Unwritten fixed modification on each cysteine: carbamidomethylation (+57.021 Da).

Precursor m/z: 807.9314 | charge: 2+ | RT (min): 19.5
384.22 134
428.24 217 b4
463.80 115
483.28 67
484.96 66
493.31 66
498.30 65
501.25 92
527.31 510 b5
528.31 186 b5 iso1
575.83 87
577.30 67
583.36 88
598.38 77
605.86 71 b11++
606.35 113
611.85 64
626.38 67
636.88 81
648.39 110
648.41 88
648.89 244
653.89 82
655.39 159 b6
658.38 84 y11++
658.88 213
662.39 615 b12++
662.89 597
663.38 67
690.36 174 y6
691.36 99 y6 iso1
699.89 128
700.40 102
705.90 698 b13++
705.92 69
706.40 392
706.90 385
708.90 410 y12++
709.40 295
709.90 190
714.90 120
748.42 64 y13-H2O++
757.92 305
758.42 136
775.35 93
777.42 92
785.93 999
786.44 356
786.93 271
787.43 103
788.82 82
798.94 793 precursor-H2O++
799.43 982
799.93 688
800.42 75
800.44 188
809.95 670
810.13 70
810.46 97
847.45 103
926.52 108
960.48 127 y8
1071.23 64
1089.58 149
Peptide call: TPTQVKNRPTSISW [99%]
Mods: none
Theoretical neutral mass: 1613.8526 Da
Precursor error: -2.7 ppm
Share of listed intensity explained: 30%
Bonds covered: 9 of 13
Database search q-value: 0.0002
Precursor neutral mass: 1613.848 Da
Stretches of unproven order: T1-P2, N7-R8, P9-S11

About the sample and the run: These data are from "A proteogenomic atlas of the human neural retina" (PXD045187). Source species: Homo sapiens. Sample conditions: material: neural retina; clinical group: healthy (no visual impairment). The proteins had been digested by chymotrypsin. Spectrometer: timsTOF Pro 2. Expect fragment mass errors of up to 0.5 m/z.